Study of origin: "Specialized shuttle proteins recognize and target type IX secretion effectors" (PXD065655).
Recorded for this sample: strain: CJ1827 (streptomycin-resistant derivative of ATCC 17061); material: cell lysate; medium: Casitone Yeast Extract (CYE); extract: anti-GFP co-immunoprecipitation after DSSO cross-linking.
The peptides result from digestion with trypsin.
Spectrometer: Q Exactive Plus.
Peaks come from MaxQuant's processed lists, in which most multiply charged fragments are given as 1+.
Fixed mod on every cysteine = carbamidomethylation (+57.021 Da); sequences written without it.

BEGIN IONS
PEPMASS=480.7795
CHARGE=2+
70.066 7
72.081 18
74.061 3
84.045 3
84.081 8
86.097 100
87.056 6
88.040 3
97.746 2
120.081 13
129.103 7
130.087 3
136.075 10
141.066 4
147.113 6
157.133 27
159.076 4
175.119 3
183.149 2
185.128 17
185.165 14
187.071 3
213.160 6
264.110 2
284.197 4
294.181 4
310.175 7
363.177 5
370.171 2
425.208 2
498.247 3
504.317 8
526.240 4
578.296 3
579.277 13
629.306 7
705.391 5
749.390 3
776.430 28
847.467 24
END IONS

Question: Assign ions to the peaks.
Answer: 86.097 = imm L/I; 776.430 = y7; 157.133 = a2; 847.467 = y8; 185.128 = b2; 120.081 = imm F; 84.081 = imm K-NH3; 504.317 = y4; 129.103 = y1-H2O; 70.066 = imm P; 147.113 = y1; 87.056 = imm N; 705.391 = y6; 159.076 = internal-AS; 294.181 = y2; 141.066 = internal-AS-H2O; 130.087 = y1-NH3; 370.171 = internal-ASNP

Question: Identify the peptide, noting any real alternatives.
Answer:
  IAASNPIFK: secure

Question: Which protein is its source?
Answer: DUF4136 domain-containing protein (SAMN05444388_104135, A0A1M5MDF1), residues 61 to 69.

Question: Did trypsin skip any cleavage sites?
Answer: None.

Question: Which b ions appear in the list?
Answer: b2.

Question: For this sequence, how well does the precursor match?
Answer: The error is +0.4 ppm relative to the theoretical m/z of 480.7793.